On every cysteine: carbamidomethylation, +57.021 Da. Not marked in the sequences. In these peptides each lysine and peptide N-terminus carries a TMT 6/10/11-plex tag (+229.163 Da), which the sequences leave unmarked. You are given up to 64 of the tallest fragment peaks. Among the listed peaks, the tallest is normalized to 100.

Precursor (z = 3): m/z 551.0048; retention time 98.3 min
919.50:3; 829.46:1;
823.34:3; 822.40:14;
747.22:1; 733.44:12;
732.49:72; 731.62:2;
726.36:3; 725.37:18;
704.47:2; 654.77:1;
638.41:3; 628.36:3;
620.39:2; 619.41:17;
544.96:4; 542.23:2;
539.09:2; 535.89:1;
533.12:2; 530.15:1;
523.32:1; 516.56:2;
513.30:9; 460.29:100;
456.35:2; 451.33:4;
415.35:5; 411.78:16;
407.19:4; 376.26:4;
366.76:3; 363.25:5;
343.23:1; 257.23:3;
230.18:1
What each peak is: 376.26: y1, 513.30: y2, 257.23: y2(2+), 628.36: y3, 725.37: y4, 363.25: y4(2+), 822.40: y5, 411.78: y5(2+), 919.50: y6, 460.29: y6(2+), 343.23: b1, 456.35: b2, 619.41: b3, 732.49: b4, 366.76: b4(2+), 415.35: b5(2+), 638.41: b9(2+), 451.33: y6-H2O(2+), 704.47: a4, 544.96: precursor-H2O(3+), 620.39: b3 M+1, 726.36: y4 M+1, 733.44: b4 M+1, 823.34: y5 M+1
Assignment: IIYIPPPDHK 0.99
Calculated mass: 1649.9911 Da
Mass error: +0.9 ppm
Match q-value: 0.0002
Taxon: Homo sapiens

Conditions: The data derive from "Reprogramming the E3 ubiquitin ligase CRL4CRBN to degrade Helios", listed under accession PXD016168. Sample: Homo sapiens. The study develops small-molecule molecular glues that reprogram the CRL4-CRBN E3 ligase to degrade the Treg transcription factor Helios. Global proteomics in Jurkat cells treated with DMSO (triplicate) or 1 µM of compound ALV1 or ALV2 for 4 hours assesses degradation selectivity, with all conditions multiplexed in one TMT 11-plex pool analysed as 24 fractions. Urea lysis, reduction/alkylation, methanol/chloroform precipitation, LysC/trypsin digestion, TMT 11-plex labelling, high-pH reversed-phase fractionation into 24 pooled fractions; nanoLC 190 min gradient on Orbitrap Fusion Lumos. The sample: run type: fraction series; strain: Jurkat; material: cells; health: T-cell acute lymphoblastic leukemia cell line; time: 4 hours; tmt channels: vehicle (DMSO) x3, ALV1 1 µM, ALV2 1 µM; fraction: 1. enzyme=trypsin. Peptides were fragmented with CID and the spectra were recorded on Orbitrap Fusion Lumos. Expect fragment mass errors of up to 0.5 m/z.